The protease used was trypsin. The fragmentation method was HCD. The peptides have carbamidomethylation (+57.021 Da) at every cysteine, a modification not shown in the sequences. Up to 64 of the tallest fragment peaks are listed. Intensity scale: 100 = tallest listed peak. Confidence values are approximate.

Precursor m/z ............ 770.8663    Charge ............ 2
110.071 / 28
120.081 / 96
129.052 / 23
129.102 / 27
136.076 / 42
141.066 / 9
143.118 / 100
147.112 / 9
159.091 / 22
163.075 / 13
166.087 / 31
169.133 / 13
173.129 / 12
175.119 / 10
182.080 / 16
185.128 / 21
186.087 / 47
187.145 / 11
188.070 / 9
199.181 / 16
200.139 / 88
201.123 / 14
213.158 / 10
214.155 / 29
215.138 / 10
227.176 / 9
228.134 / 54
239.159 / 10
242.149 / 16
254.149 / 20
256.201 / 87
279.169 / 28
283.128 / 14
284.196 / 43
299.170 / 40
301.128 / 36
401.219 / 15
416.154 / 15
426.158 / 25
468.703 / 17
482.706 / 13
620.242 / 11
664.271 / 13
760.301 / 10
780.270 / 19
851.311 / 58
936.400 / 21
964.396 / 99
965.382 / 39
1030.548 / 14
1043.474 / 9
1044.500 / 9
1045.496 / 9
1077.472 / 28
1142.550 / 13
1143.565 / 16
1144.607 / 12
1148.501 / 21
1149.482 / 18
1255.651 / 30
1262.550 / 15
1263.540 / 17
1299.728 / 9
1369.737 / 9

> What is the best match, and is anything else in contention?
- YHDFGCALLANLF | 99%

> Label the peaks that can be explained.
110.071 is immonium H, 120.081 is immonium F, 136.076 is immonium Y, 166.087 is y1, 279.169 is y2, 299.170 is internal LAN, 301.128 is b2, 416.154 is b3, 426.158 is b7(2+), 482.706 is b8(2+), 620.242 is b5, 780.270 is b6, 851.311 is b7, 936.400 is a8, 964.396 is b8, 1077.472 is b9, 1148.501 is b10, 1262.550 is b11